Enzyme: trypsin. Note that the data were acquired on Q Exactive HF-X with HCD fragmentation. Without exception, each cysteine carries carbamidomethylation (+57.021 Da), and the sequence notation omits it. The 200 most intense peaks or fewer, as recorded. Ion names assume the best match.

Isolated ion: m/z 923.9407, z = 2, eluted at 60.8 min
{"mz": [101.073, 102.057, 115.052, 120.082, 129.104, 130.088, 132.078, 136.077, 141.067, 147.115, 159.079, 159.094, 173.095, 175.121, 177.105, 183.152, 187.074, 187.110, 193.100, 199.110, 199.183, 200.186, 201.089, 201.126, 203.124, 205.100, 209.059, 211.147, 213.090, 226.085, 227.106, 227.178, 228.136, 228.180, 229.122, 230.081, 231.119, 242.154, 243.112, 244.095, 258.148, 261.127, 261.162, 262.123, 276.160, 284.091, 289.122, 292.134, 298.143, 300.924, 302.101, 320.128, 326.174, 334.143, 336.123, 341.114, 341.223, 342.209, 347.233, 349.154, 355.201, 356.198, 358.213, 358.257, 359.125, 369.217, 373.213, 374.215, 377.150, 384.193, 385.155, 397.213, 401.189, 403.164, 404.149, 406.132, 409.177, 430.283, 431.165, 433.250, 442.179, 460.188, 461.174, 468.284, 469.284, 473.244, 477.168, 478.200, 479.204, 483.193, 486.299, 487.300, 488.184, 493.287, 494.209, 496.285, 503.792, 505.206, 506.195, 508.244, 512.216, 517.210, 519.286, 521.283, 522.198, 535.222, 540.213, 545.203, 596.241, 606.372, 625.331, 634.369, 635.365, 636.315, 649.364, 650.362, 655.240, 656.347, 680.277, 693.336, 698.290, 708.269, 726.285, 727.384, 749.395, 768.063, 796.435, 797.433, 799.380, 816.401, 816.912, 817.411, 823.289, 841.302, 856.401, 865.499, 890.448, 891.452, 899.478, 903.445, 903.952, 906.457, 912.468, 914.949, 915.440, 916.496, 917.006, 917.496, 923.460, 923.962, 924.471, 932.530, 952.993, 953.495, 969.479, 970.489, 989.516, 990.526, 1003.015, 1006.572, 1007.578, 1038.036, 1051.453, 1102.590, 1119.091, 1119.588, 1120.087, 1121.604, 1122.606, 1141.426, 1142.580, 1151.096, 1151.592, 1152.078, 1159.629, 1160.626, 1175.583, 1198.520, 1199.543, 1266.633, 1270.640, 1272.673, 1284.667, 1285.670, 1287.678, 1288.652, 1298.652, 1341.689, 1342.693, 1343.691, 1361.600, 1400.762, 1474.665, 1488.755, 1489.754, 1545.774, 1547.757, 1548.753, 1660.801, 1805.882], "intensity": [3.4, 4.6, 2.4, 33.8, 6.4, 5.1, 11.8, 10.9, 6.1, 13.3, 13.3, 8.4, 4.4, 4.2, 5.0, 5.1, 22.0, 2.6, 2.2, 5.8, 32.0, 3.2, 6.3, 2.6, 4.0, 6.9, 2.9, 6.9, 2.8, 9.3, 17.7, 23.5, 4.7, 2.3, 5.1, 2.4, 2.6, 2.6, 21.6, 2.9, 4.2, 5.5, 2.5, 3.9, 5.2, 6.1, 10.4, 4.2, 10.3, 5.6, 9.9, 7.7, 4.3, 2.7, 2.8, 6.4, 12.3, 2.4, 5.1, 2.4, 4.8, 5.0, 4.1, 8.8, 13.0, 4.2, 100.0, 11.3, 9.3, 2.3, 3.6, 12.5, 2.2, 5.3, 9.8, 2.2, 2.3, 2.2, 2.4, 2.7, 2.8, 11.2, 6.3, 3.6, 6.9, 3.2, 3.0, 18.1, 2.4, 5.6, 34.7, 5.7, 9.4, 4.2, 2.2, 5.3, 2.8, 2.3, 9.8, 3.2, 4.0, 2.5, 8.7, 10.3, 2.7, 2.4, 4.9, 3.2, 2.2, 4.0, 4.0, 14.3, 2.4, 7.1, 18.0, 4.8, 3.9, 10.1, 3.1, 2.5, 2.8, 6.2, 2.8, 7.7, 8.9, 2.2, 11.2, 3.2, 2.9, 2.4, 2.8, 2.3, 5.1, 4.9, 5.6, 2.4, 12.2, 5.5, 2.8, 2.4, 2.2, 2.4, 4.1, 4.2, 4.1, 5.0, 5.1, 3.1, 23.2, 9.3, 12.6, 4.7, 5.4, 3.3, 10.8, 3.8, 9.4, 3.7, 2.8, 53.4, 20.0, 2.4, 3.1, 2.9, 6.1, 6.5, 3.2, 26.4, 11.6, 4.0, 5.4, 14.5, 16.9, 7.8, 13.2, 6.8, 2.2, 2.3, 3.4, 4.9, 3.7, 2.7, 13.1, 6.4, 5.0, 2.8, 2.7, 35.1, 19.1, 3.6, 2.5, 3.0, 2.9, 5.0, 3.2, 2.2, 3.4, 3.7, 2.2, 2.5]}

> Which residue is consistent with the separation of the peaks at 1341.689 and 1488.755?
Peak-to-peak difference 147.066; matches phenylalanine (F), residue mass 147.068.

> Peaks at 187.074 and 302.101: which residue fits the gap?
It works out to 115.027, which fits asparagine (N) with deamidation (residue mass 115.027).

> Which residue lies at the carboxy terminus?
K = lysine.

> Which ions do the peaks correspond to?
[(373.213, "y3"), (1006.572, "y8"), (1341.689, "y11"), (486.299, "y4"), (120.082, "Imm-F"), (1121.604, "y9"), (187.074, "b2"), (1007.578, "y8 isotope"), (1342.693, "y11 isotope"), (478.200, "a5"), (649.364, "y5"), (227.106, "PE internal"), (634.369, "PLFYL internal"), (147.115, "y1"), (159.079, "a2"), (1284.667, "y10"), (359.125, "b4"), (1122.606, "y9 isotope"), (374.215, "YLP internal"), (796.435, "y6"), (136.077, "Imm-Y"), (521.283, "PLFY internal"), (302.101, "b3"), (506.195, "b5"), (488.184, "b5-H2O"), (377.150, "N[+0.9840]GFG internal"), (320.128, "N[+0.9840]GF internal"), (205.100, "GF internal"), (211.147, "PL internal"), (129.104, "y1-H2O"), (1285.670, "y10 isotope"), (341.114, "b4-H2O"), (708.269, "b7-H2O"), (284.091, "b3-H2O"), (199.110, "PE-CO internal"), (487.300, "y4 isotope"), (483.193, "FGYD internal"), (276.160, "y2"), (183.152, "PL-CO internal"), (130.088, "y1-NH3"), (1488.755, "y12"), (177.105, "GF-CO internal"), (650.362, "y5 isotope"), (355.201, "y3-H2O"), (102.057, "Imm-E"), (326.174, "DPL internal"), (258.148, "y2-H2O"), (262.123, "GFG internal"), (1343.691, "y11 2nd isotope"), (468.284, "y4-H2O"), (1489.754, "y12 isotope"), (545.203, "b6-H2O"), (473.244, "DPLF internal"), (797.433, "y6 isotope"), (1051.453, "b10"), (1474.665, "b13"), (503.792, "y8++"), (336.123, "GYD internal"), (726.285, "b7"), (213.090, "DP internal"), (698.290, "a7"), (261.162, "LF internal"), (479.204, "a5 isotope"), (1198.520, "b11"), (1545.774, "y13"), (1660.801, "y14")]

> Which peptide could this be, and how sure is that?
- GEN[+0.9840]GFGYDPLFYLPEK [0.99]